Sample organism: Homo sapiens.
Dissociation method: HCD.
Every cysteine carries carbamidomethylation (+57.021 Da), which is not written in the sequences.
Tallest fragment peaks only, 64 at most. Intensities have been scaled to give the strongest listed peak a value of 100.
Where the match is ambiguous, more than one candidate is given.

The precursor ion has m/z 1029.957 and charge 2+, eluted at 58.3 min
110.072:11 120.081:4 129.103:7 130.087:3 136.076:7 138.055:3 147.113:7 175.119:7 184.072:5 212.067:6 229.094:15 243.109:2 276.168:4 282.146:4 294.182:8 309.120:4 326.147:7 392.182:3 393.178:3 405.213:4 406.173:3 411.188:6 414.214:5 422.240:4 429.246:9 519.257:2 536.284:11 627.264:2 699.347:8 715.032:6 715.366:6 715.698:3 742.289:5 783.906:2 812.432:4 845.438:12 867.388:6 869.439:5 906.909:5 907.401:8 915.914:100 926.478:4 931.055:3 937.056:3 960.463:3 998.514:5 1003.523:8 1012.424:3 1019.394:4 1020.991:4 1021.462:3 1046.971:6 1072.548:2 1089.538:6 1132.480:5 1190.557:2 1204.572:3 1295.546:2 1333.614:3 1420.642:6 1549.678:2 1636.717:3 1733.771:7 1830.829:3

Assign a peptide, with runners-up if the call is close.
NNPPSESEDYNLYNQFK
P(correct): 0.99
Next best: none close

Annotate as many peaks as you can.
120.081: immonium F | 129.103: y1-H2O | 130.087: y1-NH3 | 136.076: immonium Y | 147.113: y1 | 212.067: b2-NH3 | 229.094: b2 | 243.109: internal NQ | 282.146: internal PPS | 294.182: y2 | 309.120: b3-NH3 | 326.147: b3 | 405.213: y3-NH3 | 406.173: b4-NH3 | 411.188: internal PPSE | 422.240: y3 | 519.257: y4-NH3 | 536.284: y4 | 627.264: internal PPSESE | 699.347: y5 | 812.432: y6 | 867.388: y14++ | 906.909: y15-H2O++ | 907.401: y15-NH3++ | 915.914: y15++ | 926.478: y7 | 1089.538: y8 | 1204.572: y9 | 1333.614: y10 | 1420.642: y11 | 1549.678: y12 | 1636.717: y13 | 1733.771: y14 | 1830.829: y15

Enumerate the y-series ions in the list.
y1, y2, y3, y4, y5, y6, y7, y8, y9, y10, y11, y12, y13, y14 and y15.

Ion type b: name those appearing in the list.
b2 and b3.

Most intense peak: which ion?
The annotation at m/z 915.914 is y15++, which stands for the last 15 residues (PPSESEDYNLYNQFK), charge 2+.